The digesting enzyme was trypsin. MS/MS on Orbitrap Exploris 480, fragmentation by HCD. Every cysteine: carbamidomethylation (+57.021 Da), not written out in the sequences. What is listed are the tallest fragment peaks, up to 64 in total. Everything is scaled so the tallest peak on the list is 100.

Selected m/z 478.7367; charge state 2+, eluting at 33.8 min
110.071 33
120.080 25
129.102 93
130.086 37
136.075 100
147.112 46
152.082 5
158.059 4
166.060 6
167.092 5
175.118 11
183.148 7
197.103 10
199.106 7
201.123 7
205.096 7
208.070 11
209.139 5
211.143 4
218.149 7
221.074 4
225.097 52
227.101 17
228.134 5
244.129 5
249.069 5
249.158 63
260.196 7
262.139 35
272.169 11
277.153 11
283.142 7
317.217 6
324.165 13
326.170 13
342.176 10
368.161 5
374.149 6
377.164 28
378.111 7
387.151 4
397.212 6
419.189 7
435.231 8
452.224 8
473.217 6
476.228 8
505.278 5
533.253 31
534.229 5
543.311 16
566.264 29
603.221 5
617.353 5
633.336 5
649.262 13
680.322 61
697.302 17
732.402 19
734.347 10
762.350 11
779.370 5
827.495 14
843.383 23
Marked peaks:
- immonium F, 120.080
- y1-H2O, 129.102
- y1-NH3, 130.086
- immonium Y, 136.075
- y1, 147.112
- FG internal, 205.096
- y2-H2O, 244.129
- a2, 249.158
- y2, 262.139
- b2, 277.153
- YFG internal, 368.161
- y3, 377.164
- GVDD internal, 387.151
- FGVD internal, 419.189
- y4, 476.228
- y5, 533.253
- y6, 680.322
- y7, 843.383
Assignment: IYFGVDDK (secure, 99%)
Modified residues: none; Molecular formula: C45H65N9O14; Calculated mass: 955.4651 Da; Explained intensity: 56%; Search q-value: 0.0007; Precursor neutral mass: 955.459 Da; Residues the ladder does not order: none